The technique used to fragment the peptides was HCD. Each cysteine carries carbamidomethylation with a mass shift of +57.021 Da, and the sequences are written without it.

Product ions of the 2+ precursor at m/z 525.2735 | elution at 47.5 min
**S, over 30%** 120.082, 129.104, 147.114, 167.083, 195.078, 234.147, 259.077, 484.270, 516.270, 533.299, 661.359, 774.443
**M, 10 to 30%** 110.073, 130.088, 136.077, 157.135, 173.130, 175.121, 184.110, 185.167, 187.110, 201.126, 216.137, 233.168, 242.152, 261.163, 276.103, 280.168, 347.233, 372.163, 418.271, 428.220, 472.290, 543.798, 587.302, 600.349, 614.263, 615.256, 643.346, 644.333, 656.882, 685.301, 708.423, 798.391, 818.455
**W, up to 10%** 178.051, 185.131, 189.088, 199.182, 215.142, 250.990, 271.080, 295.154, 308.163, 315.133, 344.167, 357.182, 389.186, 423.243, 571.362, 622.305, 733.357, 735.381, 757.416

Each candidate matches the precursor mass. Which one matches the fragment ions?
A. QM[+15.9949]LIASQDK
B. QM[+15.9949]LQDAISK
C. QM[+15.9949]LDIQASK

Selected: B, QM[+15.9949]LQDAISK. Number of matched b and y ions: 5 for A, 9 for B and 6 for C.

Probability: 99%
Peaks accounted for: 147.114 is y1+, 234.147 is y2+, 347.233 is y3+, 418.271 is y4+, 533.299 is y5+, 661.359 is y6+, 774.443 is y7+, 276.103 is b2+, 389.186 is b3+, 129.104 is y1-H2O+, 130.088 is y1-NH3+, 216.137 is y2-H2O+, 201.126 is y4-NH3++, 643.346 is y6-H2O+, 644.333 is y6-NH3+, 757.416 is y7-NH3+, 259.077 is b2-NH3+, 372.163 is b3-NH3+, 614.263 is b5-H2O+, 615.256 is b5-NH3+, 685.301 is b6-H2O+, 798.391 is b7-H2O+, 516.270 is precursor-H2O++, 157.135 is int AI-CO, 185.131 is int AI, 242.152 is int LQ, 315.133 is int QDA, 357.182 is int LQD, 428.220 is int LQDA